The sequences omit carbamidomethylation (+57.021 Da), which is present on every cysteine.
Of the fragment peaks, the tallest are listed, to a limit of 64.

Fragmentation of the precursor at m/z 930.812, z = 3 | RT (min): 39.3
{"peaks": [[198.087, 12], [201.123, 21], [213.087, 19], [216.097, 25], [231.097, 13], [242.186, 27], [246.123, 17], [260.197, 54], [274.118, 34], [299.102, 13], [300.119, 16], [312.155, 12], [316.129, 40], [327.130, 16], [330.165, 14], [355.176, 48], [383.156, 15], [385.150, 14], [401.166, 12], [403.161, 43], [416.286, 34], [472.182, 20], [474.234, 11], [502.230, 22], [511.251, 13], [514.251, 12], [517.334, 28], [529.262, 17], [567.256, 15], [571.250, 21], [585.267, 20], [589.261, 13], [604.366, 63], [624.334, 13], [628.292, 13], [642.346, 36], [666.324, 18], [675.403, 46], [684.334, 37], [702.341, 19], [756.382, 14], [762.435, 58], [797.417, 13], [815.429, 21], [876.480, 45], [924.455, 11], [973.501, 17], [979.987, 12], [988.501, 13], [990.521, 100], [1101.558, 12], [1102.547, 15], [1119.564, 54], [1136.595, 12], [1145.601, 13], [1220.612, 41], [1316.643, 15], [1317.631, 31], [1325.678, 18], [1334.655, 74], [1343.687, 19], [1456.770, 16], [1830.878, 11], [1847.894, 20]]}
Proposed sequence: VSWESIIKPDSTINTENNSASTGVIK
Estimated confidence: 99%
Modifications: none | Calculated monoisotopic mass: 2789.4083 Da | Explained intensity: 86% | Cleavages seen: 17 of 25 | Observed mass: 2789.414 Da | Order not shown by the fragments: V1-E4, P9-T12, G23-V24, I25-K26
Peak identities: 260.197 = y2 | 416.286 = y4 | 517.334 = y5 | 604.366 = y6 | 675.403 = y7 | 762.435 = y8 | 876.480 = y9 | 990.521 = y10 | 1119.564 = y11 | 1220.612 = y12 | 1334.655 = y13 | 1847.894 = y18 | 924.455 = y18^2 | 988.501 = y19^2 | 502.230 = b4 | 589.261 = b5 | 702.341 = b6 | 815.429 = b7 | 1343.687 = b12 | 1456.770 = b13 | 242.186 = y2-H2O | 973.501 = y10-NH3 | 1101.558 = y11-H2O | 1102.547 = y11-NH3 | 1316.643 = y13-H2O | 1317.631 = y13-NH3 | 1830.878 = y18-NH3 | 979.987 = y19-NH3^2 | 1136.595 = y22-NH3^2 | 355.176 = b3-H2O | 571.250 = b5-H2O | 684.334 = b6-H2O | 797.417 = b7-H2O | 1325.678 = b12-H2O | 474.234 = a4 | 198.087 = int. NT-H2O | 201.123 = int. SI | 213.087 = int. PD | 216.097 = int. NT | 231.097 = int. TE | 246.123 = int. SW-CO | 274.118 = int. SW | 300.119 = int. PDS | 312.155 = int. ESI-H2O | 316.129 = int. WE | 330.165 = int. ESI | 385.150 = int. SWE-H2O | 401.166 = int. PDST | 403.161 = int. SWE | 514.251 = int. PDSTI | 628.292 = int. PDSTIN

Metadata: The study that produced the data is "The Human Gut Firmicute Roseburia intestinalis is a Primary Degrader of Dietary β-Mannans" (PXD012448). The sample was obtained from Roseburia intestinalis L1-82. Sample conditions: strain: L1-82; genome: PRJNA30005; medium: YCFA with 0.5% glucose; time: mid-exponential phase. Enzymatic digestion was performed using trypsin. These are HCD spectra acquired on Q Exactive.